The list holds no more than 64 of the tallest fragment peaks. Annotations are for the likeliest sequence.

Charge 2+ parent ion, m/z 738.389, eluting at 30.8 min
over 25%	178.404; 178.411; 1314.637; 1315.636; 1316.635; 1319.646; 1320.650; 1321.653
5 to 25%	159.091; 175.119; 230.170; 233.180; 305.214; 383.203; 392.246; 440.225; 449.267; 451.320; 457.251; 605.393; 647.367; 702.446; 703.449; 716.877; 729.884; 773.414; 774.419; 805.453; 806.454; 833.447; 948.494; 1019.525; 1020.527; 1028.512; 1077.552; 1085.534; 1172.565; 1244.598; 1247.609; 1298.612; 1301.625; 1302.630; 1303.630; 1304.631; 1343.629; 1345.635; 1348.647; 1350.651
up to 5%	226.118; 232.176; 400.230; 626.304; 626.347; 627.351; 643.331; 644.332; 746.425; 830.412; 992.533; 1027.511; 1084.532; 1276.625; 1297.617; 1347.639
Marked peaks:
159.091: Imm-W
175.119: y1
305.214: intact tag
383.203: y3-NH3
392.246: b1
400.230: y3
440.225: y4-NH3
449.267: b2
457.251: y4
626.304: y5-NH3
643.331: y5
647.367: b4
805.453: a5
833.447: b5
1019.525: b6
1027.511: y8
1084.532: y9
Sequences that fit: {"[+304.2071]-SGPTWWGPQR": "fairly high"}
Mods: a TMTpro tag on the N-terminus
Chemical formula: C62[13C]7H99N17[15N]2O17
Theoretical neutral mass: 1474.7642 Da
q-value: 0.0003
Protein: NAD(P)H-hydrate epimerase (NAXE, Q8NCW5)
Taxon: Homo sapiens
Precursor neutral mass: 1474.763 Da

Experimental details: The sample material stems from Homo sapiens. Conditions of this sample: strain: HCT116; material: cell lysate; extract: soluble fraction after 48-58 °C heat gradient; multiplexed treatments: water control, O-acetyl-ADP-ribose, ADP-ribose, nicotinamide, NAD, AMP (1 mM each). Enzymatic digestion was performed using trypsin. Peptides were fragmented with HCD and the spectra were recorded on Orbitrap Fusion Lumos.